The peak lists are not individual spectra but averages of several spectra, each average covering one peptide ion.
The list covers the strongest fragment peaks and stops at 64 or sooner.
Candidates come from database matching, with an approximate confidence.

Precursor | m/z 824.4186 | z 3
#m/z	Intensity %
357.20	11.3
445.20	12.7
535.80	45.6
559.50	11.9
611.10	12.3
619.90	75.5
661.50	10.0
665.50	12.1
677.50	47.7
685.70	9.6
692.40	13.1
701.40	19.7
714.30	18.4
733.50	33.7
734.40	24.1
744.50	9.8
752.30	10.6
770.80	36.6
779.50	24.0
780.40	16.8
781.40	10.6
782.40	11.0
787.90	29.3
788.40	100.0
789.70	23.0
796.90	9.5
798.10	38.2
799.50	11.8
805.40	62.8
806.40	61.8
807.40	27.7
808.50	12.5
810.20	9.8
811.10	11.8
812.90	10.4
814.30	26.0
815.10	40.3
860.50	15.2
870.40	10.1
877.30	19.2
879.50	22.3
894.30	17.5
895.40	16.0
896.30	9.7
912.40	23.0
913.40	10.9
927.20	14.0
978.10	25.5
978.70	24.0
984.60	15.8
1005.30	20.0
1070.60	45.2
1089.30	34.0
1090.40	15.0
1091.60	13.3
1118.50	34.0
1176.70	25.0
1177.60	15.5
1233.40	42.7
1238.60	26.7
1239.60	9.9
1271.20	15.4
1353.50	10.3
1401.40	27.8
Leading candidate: VNQGDSLYQIDPAPLQAELNSAK, 90%
Modified residues: none
Chemical formula: C107H171N29O38
Theoretical neutral mass: 2470.2340 Da
Share of listed intensity explained: 37%
Bond coverage: 8 of 22
Organism: Escherichia coli
Stretches of unproven order: V1-L7, P12-A13, P14-L15, Q16-A17, E18-K23
Peaks accounted for:
661.50,y6
860.50,y8
1070.60,y10
535.80,y10++
1238.60,y12
619.90,y12++
1353.50,y13
677.50,y13++
733.50,y14++
798.10,y15++
879.50,y16++
714.30,b7
877.30,b8
1005.30,b9
1118.50,b10
1233.40,b11
701.40,b13++
692.40,b13-H2O++
870.40,b16++ or y16-H2O++
1239.60,y12 isotope

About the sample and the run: Sample: Escherichia coli. Acquired with CID fragmentation. Expect fragment mass errors of up to 0.5 m/z.